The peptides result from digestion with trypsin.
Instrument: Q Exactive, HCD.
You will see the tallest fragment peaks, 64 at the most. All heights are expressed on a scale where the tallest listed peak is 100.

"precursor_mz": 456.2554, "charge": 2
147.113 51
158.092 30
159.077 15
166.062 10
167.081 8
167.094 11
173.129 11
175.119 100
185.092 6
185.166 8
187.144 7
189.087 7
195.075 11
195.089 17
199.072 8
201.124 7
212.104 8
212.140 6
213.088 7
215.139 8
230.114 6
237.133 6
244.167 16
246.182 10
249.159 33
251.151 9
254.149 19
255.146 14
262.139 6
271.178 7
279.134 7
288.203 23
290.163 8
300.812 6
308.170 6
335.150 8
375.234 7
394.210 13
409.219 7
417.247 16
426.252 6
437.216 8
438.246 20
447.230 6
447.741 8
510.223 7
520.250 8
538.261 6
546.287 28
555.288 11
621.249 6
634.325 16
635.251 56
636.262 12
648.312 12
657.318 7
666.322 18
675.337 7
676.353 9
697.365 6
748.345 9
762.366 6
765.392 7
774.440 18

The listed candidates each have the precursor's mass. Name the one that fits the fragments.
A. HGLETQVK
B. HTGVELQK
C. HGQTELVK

Answer: A (HGLETQVK). Count of matched b and y ions: 9 for A, 3 for B and 6 for C.

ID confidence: fairly high, 90%
Fragment matches: 147.113 is y_1, 666.322 is b_6, 774.440 is y_7, 195.089 is b_2, 648.312 is b_6-H2O, 167.094 is a_2, 246.182 is y_2, 520.250 is b_5-H2O, 290.163 is b_3-H2O, 437.216 is b_4, 447.741 is parent-NH3++, 409.219 is a_4, 765.392 is b_7, 538.261 is b_5, 308.170 is b_3